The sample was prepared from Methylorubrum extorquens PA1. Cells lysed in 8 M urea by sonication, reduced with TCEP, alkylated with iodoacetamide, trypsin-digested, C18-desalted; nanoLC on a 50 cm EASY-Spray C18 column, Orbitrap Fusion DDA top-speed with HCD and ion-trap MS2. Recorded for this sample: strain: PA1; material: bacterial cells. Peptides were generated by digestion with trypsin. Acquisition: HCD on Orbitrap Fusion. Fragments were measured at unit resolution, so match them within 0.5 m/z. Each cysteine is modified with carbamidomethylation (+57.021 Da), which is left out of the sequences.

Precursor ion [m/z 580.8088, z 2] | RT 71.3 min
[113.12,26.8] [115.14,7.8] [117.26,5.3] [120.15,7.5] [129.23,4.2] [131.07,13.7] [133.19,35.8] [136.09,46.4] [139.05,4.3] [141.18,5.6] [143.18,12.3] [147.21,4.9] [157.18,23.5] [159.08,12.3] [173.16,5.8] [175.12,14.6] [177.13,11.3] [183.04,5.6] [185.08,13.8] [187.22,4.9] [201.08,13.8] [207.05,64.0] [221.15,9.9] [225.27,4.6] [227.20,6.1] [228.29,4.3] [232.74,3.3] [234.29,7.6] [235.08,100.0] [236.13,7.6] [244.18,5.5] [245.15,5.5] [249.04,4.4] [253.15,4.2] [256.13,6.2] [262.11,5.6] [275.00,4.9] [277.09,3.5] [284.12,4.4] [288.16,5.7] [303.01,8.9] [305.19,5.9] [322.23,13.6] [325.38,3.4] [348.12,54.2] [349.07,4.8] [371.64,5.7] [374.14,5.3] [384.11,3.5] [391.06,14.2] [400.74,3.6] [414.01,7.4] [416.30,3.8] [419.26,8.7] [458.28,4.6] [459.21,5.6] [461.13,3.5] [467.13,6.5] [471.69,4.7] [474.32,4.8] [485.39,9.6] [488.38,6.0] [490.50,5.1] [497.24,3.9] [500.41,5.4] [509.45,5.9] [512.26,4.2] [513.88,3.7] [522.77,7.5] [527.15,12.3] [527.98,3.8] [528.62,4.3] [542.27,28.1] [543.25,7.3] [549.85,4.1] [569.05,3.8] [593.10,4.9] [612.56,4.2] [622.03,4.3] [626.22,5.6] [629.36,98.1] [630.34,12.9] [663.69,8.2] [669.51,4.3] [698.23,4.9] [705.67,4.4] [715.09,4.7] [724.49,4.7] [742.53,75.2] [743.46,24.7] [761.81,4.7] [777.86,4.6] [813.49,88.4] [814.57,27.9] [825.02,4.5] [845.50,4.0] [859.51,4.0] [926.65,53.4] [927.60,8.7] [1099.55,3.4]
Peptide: AYLALSGYFR
Chance of being right: 99%
Formula: C56H81N13O14 | Calculated monoisotopic mass: 1159.6026 Da | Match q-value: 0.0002 | Observed mass: 1159.603 Da
Ions assigned: 235.08 (b2); 629.36 (y5); 813.49 (y7); 742.53 (y6); 207.05 (a2); 348.12 (b3); 926.65 (y8); 136.09 (immonium Y); 542.27 (y4); 814.57 (y7 13C); 743.46 (y6 13C); 157.18 (y1-H2O); 175.12 (y1); 322.23 (y2); 630.34 (y5 13C); 485.39 (y3); 927.60 (y8 13C); 419.26 (b4); 120.15 (immonium F); 543.25 (y4 13C); 305.19 (y2-NH3); 724.49 (y6-H2O)